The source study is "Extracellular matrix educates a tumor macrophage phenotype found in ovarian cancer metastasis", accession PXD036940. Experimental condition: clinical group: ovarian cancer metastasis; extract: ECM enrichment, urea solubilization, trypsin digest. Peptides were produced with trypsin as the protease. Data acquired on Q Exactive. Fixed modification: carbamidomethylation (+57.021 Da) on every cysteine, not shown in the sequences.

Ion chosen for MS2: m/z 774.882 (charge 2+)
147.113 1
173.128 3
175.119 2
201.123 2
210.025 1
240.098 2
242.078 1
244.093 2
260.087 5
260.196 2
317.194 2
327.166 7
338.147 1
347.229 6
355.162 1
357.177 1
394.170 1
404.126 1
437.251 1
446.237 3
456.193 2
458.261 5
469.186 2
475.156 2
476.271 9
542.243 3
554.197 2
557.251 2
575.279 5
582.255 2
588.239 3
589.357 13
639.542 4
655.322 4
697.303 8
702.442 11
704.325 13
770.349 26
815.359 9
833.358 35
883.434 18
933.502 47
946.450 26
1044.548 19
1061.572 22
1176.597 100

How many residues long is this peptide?
A total of 14 residues.

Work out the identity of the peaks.
147.11 [y1 +K] | 260.20 [y2 +I] | 347.23 [y3 +S] | 476.27 [y4 +Q[Deamidated]] | 589.36 [y5 +I] | 702.44 [y6 +L] | 933.50 [y8 +CA] | 1061.57 [y9 +Q] | 1176.60 [y10 +D] | 260.09 [b3 +GDS] | 458.26 [y4-H2O] | 1044.55 [y9-NH3] | 242.08 [b3-H2O] | 355.16 [b4-H2O] | 173.13 [SI-CO internal] | 201.12 [SI internal] | 244.09 [DQ internal] | 357.18 [IDQ internal] | 404.13 [DQC internal]

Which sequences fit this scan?
GDSIDQCALIQ[Deamidated]SIK
Match probability: 0.99

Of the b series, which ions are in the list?
b3.

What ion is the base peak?
m/z 1176.597 is assigned as y10, that is, the last 10 residues (DQCALIQSIK), charge 1+.

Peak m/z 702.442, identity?
m/z 702.442 is labelled y6, which refers to the last 6 residues (LIQSIK), charge 1+.